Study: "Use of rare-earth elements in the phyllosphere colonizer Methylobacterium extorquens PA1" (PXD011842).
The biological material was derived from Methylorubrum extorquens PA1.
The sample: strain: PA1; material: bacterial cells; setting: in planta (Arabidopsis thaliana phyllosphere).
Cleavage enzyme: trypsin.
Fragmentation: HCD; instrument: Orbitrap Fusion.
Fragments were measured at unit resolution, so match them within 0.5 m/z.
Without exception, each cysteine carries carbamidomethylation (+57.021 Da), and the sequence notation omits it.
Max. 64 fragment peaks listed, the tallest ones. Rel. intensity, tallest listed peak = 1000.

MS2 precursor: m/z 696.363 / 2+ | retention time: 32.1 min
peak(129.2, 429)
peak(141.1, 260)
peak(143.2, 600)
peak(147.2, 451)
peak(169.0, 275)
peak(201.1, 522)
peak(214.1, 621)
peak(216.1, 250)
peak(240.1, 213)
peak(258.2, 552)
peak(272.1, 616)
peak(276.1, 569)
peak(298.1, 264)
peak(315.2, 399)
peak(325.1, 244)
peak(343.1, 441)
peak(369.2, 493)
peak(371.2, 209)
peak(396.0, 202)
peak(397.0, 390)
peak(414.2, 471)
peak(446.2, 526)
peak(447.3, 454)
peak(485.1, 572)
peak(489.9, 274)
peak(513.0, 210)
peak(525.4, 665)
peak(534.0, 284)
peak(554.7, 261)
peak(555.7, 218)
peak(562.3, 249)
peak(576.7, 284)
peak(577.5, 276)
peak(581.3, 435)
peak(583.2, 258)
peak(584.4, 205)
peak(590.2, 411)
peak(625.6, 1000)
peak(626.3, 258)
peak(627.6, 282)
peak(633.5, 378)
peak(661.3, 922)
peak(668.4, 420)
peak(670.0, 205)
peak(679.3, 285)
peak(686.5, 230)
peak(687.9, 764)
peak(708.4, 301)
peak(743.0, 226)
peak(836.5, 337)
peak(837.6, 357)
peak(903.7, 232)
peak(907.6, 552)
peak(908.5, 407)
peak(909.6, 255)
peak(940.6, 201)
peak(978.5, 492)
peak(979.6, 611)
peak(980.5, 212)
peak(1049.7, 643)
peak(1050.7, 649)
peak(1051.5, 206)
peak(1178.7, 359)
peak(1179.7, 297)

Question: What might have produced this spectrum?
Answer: AAAEAAAKFDGIEK (prob. 0.99)

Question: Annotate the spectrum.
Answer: b(2) (143.2), y(1) (147.2), b(3) (214.1), y(2) (276.1), a(4) (315.2), b(4)-H2O (325.1), b(4) (343.1), y(3)-H2O (371.2), b(5)-H2O (396.0), b(5) (414.2), y(4) (446.2), b(6) (485.1), y(9)^2+ (489.9), y(10)^2+ (525.4), y(12)^2+ (625.6), y(13)^2+ (661.3), y(6) (708.4), y(7) (836.5), y(8) (907.6), y(8) isotope (908.5), y(9) (978.5), y(10) (1049.7), y(11) (1178.7), y(11) isotope (1179.7)

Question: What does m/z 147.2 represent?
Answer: The ion y(1) accounts for m/z 147.2: the last residue (K), charge 1+.